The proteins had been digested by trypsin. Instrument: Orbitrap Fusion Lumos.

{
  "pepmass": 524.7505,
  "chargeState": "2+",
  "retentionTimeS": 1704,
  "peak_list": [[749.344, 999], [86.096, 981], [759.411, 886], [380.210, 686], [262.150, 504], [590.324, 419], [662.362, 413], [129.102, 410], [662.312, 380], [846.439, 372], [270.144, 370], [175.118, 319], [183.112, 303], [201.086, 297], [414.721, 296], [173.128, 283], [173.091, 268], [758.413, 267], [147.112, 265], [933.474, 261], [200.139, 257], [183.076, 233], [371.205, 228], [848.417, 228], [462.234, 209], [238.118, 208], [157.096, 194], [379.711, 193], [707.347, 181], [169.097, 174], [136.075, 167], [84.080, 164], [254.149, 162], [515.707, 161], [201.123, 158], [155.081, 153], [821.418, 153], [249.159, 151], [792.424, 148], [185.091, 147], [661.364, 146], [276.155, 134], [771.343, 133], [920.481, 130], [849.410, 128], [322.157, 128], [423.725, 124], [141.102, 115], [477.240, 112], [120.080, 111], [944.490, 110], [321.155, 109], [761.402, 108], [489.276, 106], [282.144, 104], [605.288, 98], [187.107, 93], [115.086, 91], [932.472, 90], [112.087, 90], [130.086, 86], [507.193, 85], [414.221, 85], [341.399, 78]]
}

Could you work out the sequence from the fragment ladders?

Precursor m/z 524.7505 at 2+ works out to 1047.486 Da neutral mass.

y ladder, starting at 19.018 for water plus a proton, read from the C-terminus:
y1 147.112: +128.094 = K
y2 276.155: +129.043 = E
y3 462.234: +186.079 = W
y4 605.288: +143.054 = E(+14.02)
y5 662.312: +57.024 = G
y6 749.344: +87.032 = S
y7 848.417: +99.073 = V
Subtract the last y ion from the whole peptide (MH+): 200.08 = a gap, perhaps A + E

Together the steps give (200.08 Da)VSGE(+14.02)WEK, with each open stretch written as its mass.

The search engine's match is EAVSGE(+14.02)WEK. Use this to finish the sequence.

EA accounts for the 200.08 gap (calc. 200.080).
Calculated mass 1047.487 Da; observed 1047.486 Da.

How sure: good, 90%
Assigned peaks: 84.080 immonium K-NH3; 129.102 y1-H2O; 130.086 y1-NH3; 147.112 y1; 173.091 a2; 183.076 b2-H2O; 201.086 b2; 276.155 y2; 282.144 b3-H2O; 462.234 y3; 605.288 y4; 662.312 y5; 749.344 y6; 848.417 y7